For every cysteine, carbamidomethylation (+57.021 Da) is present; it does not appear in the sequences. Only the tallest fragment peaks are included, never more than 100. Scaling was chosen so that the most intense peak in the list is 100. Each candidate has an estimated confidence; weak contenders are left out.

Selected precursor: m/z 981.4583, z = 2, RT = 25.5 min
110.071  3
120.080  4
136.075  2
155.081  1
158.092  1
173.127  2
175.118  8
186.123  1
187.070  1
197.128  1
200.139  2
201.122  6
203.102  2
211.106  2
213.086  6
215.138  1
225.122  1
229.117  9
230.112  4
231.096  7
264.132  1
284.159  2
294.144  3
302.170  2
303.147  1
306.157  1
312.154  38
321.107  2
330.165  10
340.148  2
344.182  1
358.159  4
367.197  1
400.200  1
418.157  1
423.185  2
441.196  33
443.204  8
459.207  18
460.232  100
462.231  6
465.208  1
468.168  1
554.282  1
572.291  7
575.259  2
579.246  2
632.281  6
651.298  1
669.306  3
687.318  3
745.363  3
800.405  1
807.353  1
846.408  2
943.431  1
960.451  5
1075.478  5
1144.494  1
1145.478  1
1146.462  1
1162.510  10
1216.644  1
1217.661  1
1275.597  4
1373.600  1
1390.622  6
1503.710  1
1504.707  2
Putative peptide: (+27.99)-SLTELDLSDNTLGDPGMR (very likely) or S(+27.99)LTELDLSDNTLGDPGMR (long shot)
The doubt is over which residue is modified.
Modifications: formylation on the N-terminus
Mass error: -1.4 ppm
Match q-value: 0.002
Order not fixed by the main ion series: S1-L2, P15-G16
Marked peaks, taking the likeliest candidate:
* 155.081 = int(PG)
* 158.092 = y1-NH3
* 175.118 = y1
* 197.128 = int(LT-H2O)
* 201.122 = a2
* 203.102 = int(TE-CO)
* 211.106 = b2-H2O
* 213.086 = int(DP)
* 215.138 = int(LT)
* 229.117 = b2
* 231.096 = int(TE)
* 302.170 = a3
* 306.157 = y2
* 312.154 = b3-H2O
* 330.165 = b3
* 340.148 = int(ELD-H2O)
* 344.182 = int(LTE)
* 358.159 = int(ELD)
* 418.157 = int(SDNT)
* 441.196 = b4-H2O
* 443.204 = y4-NH3
* 459.207 = b4
* 460.232 = y4
* 554.282 = b5-H2O
* 572.291 = b5
* 575.259 = y5
* 632.281 = y6
* 669.306 = b6-H2O
* 687.318 = b6
* 745.363 = y7
* 800.405 = b7
* 846.408 = y8
* 943.431 = y9-NH3
* 960.451 = y9
* 1075.478 = y10
* 1144.494 = y11-H2O
* 1145.478 = y11-NH3
* 1162.510 = y11
* 1275.597 = y12
* 1373.600 = y13-NH3
* 1390.622 = y13
* 1503.710 = y14
* 1504.707 = y14 iso1

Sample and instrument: Source organism: Mus musculus. Enzymatic digestion was performed using trypsin. Spectra were acquired by HCD fragmentation; the instrument was Q Exactive HF.